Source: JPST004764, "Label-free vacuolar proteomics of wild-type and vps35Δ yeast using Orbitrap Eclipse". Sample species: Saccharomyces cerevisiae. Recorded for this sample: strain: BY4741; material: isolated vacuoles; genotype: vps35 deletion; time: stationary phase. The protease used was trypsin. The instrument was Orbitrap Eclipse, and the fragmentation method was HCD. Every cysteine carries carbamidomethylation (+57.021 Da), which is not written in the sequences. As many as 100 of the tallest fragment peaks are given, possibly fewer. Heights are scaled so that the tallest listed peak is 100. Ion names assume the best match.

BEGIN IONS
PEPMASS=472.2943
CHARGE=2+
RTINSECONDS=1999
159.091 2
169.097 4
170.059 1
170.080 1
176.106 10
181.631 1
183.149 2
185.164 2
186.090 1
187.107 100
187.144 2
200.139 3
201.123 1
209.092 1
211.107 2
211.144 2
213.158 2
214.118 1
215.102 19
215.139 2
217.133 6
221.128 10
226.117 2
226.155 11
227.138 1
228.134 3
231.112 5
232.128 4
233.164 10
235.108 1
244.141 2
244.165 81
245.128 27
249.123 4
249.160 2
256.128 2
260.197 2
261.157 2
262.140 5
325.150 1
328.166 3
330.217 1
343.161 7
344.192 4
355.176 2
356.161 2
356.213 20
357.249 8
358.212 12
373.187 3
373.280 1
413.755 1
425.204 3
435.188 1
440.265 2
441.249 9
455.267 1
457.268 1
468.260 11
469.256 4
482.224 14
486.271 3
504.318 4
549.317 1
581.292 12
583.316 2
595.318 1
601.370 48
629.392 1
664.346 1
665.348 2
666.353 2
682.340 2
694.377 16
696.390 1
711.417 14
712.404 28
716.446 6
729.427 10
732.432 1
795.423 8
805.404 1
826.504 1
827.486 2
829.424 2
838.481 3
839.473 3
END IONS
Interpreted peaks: y2 +LK 260.197, y3 +I 373.280, y6 +TLE 716.446, b2 +VQ 228.134, y7-18 826.504, y7-17 827.486, y7-18^2+ 413.755, b2-17 211.107, a2 200.139
Interpretation: VQTLEILK
Confidence: 0.85
Competing matches: something unlisted, 0.15
Formula: C43H78N10O13; Precursor mass error: -1.0 ppm; Share of listed intensity explained: 4%; Bond coverage: 3 of 7; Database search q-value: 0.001; Source protein: Cell morphogenesis protein PAG1 (TAO3, P40468); Taxon: Saccharomyces cerevisiae; Observed mass: 942.574 Da
Probably co-isolated: FTLVGYDK [z=2] - b2 249.123, y2 262.140, y3 425.204, y4 482.224, y5 581.292, y6 694.377, y7 795.423